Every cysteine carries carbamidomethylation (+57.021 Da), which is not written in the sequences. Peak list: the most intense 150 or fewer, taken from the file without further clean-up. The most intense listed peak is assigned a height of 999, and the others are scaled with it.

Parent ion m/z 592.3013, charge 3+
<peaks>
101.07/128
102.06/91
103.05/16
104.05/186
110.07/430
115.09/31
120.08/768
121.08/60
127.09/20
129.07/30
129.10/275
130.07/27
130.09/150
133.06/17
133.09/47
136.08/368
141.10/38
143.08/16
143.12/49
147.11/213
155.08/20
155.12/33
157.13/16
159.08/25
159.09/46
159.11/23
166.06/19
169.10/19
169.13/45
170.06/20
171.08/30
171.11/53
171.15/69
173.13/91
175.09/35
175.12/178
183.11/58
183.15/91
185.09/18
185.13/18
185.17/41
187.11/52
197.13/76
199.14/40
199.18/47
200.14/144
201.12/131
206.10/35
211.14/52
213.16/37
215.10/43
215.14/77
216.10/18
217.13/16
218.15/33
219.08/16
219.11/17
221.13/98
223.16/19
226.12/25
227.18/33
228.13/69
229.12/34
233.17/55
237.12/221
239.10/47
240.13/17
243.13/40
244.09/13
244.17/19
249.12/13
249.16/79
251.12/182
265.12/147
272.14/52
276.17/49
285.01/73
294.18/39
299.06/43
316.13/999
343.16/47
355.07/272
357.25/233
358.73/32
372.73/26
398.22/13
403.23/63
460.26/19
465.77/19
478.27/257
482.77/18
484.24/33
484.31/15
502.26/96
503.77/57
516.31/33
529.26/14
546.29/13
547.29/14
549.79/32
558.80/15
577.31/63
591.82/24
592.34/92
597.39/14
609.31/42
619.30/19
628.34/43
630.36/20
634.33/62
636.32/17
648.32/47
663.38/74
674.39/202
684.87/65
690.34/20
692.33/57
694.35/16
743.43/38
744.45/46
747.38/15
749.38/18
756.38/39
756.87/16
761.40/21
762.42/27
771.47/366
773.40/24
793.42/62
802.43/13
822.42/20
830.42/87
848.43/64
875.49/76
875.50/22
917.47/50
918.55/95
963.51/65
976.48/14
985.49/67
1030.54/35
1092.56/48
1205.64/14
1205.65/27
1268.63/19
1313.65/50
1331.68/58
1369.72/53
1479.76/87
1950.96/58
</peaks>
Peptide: MFQYLEGLYKPETR [secure]
Elemental formula: C82H123N19O23S; Theoretical neutral mass: 1773.8760 Da; Mass error: +3.4 ppm; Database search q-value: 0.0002; Source protein: Cell differentiation protein, putative (Tb04.5D20.500, Q57UT4); Position in protein: 33-46; Stretches of unproven order: F2-Q3, L5-L8, P11-E12
Peak identities: 101.07 imm(Q), 102.06 imm(E), 104.05 imm(M), 120.08 imm(F), 121.08 imm(F) isotope, 136.08 imm(Y), 175.12 y1, 251.12 a2, 276.17 y2, 502.26 y4, 630.36 y5, 684.87 y11++, 793.42 y6, 822.42 y13++, 1205.65 y10, 1479.76 y12-NH3

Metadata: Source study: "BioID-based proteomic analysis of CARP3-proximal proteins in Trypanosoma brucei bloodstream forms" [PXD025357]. Sampled organism(s): Trypanosoma brucei. Sample details: material: cells; time: bloodstream form. The enzyme used for digestion was trypsin. These spectra were measured on Q Exactive. Note that fragments of known charge are reported as if singly charged.